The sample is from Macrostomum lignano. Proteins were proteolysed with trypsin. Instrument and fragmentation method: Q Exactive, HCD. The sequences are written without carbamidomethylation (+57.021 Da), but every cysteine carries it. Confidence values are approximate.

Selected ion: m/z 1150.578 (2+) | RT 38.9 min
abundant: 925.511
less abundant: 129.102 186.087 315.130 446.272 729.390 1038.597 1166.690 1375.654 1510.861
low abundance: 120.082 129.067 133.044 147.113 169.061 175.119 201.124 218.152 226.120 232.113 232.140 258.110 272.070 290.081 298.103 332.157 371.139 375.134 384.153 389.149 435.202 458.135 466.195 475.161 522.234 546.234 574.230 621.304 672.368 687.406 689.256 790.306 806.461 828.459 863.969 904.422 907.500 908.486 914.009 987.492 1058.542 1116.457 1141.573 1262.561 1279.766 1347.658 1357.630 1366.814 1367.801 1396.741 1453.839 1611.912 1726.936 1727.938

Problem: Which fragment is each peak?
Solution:
y1 +R 175.119
y2 +G 232.140
y4 +TL 446.272
y6 +PE 672.368
y7 +G 729.390
y8 +V 828.459
y9 +P 925.511
y10 +I 1038.597
y11 +K 1166.690
y12 +I 1279.766
y13 +S 1366.814
y14 +S 1453.839
y15 +G 1510.861
y16 +T 1611.912
y16²⁺ 806.461
y17 +D 1726.936
y17²⁺ 863.969
b2 +GQ 186.087
b3 +E 315.130
b4 +C 475.161
b5 +V 574.230
b6 +D 689.256
b7 +T 790.306
b12 1262.561
b13 +I 1375.654
y9-H2O 907.500
y9-NH3 908.486
b2-NH3 169.061
b3-NH3 298.103
b4-NH3 458.135
b11-H2O 1116.457
a5 546.234
a13 1347.658
prec-H2O²⁺ 1141.573
internal-SI 201.124
internal-QE 258.110
internal-EC-H2O 272.070
internal-EC 290.081
internal-ECV-H2O 371.139
internal-CVD 375.134
internal-ECV 389.149
Imm-C(cam) 133.044
y17 isotope 1727.938

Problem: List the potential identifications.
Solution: {"GQECVDTGSSIKIPVGPETLGR": "confident"}

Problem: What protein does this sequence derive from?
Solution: ATP synthase subunit beta (A0A1I8ILV0), residues 428 to 449 (shared; other genes: 10).

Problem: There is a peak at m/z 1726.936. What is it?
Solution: At m/z 1726.936 the ion is y17, which denotes the last 17 residues (DTGSSIKIPVGPETLGR), charge 1+.

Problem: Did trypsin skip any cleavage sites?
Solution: 1 missed, following K12.